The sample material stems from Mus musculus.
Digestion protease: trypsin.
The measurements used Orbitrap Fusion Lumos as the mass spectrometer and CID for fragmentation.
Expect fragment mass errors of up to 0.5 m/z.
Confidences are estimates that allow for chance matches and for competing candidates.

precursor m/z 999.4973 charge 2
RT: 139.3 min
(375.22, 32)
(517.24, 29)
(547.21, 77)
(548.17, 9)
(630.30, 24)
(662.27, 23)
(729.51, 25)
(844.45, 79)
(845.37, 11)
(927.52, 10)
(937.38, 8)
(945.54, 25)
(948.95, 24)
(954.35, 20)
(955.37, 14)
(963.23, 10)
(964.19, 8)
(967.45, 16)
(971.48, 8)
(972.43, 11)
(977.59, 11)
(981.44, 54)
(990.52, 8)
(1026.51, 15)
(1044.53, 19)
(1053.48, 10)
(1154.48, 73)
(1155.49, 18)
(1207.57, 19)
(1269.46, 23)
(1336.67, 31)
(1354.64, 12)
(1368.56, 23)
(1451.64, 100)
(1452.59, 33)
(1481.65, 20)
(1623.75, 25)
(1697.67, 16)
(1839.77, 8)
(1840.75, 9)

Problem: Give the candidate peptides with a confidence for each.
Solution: [TMT6plex]-ASEIVDTVYEDGDSIR 0.99

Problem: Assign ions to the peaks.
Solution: 375.22 [y3]; 547.21 [y5]; 662.27 [y6]; 954.35 [y8]; 1053.48 [y9]; 1154.48 [y10]; 1269.46 [y11]; 1368.56 [y12]; 1481.65 [y13]; 1697.67 [y15]; 517.24 [b3]; 630.30 [b4]; 729.51 [b5]; 844.45 [b6]; 945.54 [b7]; 1044.53 [b8]; 1207.57 [b9]; 1336.67 [b10]; 1451.64 [b11]; 1623.75 [b13]; 937.38 [y8-NH3]; 927.52 [b7-H2O]; 1026.51 [b8-H2O]; 990.52 [p-H2O++]; 548.17 [y5 isotope]; 845.37 [b6 isotope]; 955.37 [y8 isotope]; 1155.49 [y10 isotope]; 1452.59 [b11 isotope]

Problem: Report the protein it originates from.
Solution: Collagen alpha-3(VI) chain (Col6a3, E9PWQ3), residues 1659 to 1674.

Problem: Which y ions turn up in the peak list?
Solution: y3, y5, y6, y8, y9, y10, y11, y12, y13 and y15.

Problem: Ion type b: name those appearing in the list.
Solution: b3, b4, b5, b6, b7, b8, b9, b10, b11 and b13.